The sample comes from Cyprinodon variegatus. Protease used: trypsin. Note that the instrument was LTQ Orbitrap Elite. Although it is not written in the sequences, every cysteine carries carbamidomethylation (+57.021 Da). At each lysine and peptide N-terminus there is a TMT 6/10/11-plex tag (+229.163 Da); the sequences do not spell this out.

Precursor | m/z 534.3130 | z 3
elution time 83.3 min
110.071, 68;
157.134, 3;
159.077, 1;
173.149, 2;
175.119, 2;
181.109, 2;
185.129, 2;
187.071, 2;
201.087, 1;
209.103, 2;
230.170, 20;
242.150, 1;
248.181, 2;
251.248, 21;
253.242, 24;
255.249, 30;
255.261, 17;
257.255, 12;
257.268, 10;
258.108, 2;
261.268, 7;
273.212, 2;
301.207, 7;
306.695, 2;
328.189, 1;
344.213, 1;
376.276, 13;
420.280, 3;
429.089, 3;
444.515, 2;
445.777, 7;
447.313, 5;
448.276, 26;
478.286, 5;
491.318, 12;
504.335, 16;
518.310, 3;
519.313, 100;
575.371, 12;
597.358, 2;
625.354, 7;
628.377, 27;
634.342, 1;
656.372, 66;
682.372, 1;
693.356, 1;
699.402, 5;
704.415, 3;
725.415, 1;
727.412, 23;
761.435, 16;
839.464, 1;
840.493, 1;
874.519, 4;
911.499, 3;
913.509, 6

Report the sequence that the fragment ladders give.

Precursor at m/z 534.3130 and 3+, hence neutral mass 1599.917 Da.

y fragments, read from the C-terminus, starting with one water and one proton (19.018):
y1 376.276: +357.258 = K(+229.16)
y2 447.313: +71.037 = A
y3 504.335: +57.022 = G
y4 575.371: +71.036 = A
y5 704.415: +129.044 = E
y6 761.435: +57.020 = G
y7 874.519: +113.084 = L/I
From the end of the y ladder to the whole peptide (MH+): 726.41 = an unassigned stretch

From the N-terminus, the b series, with one proton (1.007) as its origin:
b1 301.207: +300.200 = A with the terminal +229.16
b2 448.276: +147.069 = F
b3 519.313: +71.037 = A
b4 656.372: +137.059 = H
b5 727.412: +71.040 = A
b6 840.493: +113.081 = L/I

Peptide: AFAHALGEAGAK | calculated mass: 1599.914 Da. The masses do not tell L from I, so that choice is not read from the ladders.

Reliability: firm
Matched peaks: 376.276 y1+, 447.313 y2+, 504.335 y3+, 575.371 y4+, 704.415 y5+, 761.435 y6+, 874.519 y7+, 301.207 b1+, 448.276 b2+, 519.313 b3+, 656.372 b4+, 727.412 b5+, 840.493 b6+, 273.212 a1+, 420.280 a2+, 491.318 a3+, 628.377 a4+, 157.134 internal-AL-CO, 159.077 internal-GE-CO, 181.109 internal-AH-CO, 185.129 internal-AL, 187.071 internal-GE, 201.087 internal-EA, 209.103 internal-AH, 242.150 internal-ALG, 258.108 internal-GEA, 110.071 immonium H, 230.170 cleaved tag